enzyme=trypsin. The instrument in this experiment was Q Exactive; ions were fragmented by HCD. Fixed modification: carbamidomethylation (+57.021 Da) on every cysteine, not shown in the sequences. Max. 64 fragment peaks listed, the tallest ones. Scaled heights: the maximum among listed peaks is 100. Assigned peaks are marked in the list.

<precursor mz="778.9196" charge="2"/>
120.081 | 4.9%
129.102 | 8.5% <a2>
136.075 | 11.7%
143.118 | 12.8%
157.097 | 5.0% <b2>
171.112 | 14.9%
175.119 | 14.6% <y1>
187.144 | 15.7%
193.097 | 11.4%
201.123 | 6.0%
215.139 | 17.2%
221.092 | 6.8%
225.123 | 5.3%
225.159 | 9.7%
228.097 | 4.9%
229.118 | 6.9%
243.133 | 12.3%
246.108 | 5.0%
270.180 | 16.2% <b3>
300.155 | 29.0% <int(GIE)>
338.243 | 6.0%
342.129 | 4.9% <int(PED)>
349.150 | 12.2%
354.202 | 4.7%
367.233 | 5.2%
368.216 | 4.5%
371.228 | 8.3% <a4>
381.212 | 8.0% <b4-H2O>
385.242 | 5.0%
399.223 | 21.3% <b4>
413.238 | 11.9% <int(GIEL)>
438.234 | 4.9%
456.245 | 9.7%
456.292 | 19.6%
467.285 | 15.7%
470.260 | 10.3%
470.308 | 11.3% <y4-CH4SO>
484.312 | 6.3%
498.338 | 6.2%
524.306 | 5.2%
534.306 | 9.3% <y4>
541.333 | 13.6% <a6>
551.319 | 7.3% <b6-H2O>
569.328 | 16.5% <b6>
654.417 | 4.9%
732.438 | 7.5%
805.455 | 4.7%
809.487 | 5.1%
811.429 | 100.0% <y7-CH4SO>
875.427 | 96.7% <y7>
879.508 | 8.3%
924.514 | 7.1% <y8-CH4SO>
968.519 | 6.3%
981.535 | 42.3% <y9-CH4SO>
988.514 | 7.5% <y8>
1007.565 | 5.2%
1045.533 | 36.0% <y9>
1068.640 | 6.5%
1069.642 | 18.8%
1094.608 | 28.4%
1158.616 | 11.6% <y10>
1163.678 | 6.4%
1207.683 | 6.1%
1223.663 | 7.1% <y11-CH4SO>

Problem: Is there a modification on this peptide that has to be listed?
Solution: The answer is yes: oxidation on M13.

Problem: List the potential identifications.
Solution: VGIELGIPEDIVM(ox)R, confident, 99%